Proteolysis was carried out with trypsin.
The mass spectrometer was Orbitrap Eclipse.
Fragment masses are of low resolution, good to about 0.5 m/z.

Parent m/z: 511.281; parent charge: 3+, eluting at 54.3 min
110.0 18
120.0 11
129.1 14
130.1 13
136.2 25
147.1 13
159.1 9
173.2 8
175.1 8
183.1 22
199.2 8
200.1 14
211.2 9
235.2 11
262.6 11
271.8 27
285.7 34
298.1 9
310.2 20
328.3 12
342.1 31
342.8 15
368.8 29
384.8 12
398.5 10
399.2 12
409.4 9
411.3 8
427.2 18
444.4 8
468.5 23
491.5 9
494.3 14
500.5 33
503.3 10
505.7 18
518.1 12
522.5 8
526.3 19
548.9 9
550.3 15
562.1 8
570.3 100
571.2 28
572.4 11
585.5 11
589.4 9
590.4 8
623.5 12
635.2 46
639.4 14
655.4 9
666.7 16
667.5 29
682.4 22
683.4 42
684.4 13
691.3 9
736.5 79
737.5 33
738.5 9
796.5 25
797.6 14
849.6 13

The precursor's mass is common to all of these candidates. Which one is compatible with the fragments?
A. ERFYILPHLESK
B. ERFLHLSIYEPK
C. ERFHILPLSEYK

ERFHILPLSEYK, labeled C. b and y ions matched: 7 for A, 11 for B and 16 for C.

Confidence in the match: 95%
Peak annotations:
m/z 570.3: b4
m/z 736.5: y6
m/z 683.4: b5
m/z 285.7: b4(2+)
m/z 737.5: y6 isotope
m/z 342.1: b5(2+)
m/z 368.8: y6(2+)
m/z 571.2: b4 isotope
m/z 796.5: b6
m/z 136.2: Y immonium
m/z 310.2: y2
m/z 526.3: y4
m/z 505.7: parent-H2O(3+)
m/z 110.0: H immonium
m/z 550.3: y9(2+)
m/z 639.4: y5
m/z 129.1: y1-H2O
m/z 797.6: b6 isotope
m/z 147.1: y1
m/z 684.4: b5 isotope
m/z 849.6: y7
m/z 120.0: F immonium
m/z 655.4: a5